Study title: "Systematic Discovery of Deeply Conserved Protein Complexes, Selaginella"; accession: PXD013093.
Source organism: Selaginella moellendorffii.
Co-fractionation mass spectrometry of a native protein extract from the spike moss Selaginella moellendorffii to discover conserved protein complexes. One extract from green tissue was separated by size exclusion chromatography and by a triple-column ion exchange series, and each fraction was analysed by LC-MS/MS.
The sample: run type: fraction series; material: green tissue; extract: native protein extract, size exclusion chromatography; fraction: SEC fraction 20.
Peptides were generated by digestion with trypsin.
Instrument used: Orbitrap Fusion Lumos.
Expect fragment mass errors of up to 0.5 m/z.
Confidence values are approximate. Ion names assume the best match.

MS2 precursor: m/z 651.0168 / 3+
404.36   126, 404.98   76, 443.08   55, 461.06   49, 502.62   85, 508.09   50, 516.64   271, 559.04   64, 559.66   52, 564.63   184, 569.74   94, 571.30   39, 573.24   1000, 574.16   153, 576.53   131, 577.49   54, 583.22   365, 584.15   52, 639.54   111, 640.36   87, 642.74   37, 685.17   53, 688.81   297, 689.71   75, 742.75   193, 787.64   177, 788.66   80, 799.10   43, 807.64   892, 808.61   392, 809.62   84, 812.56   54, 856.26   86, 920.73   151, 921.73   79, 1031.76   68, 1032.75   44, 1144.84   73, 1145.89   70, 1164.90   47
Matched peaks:
807.64,y7
404.36,y7^2+
920.73,y8
461.06,y8^2+
1164.90,y10
583.22,y10^2+
688.81,y12^2+
576.53,b5
787.64,b7
443.08,b8^2+
1031.76,b9
516.64,b9^2+
1144.84,b10
573.24,b10^2+
577.49,b5 13C
788.66,b7 13C
808.61,y7 13C
921.73,y8 13C
1032.75,b9 13C
Suggested sequence: LHLPDPNPFIPTDFSLK, very likely
Error: +1.8 ppm
Intensity explained: 71%
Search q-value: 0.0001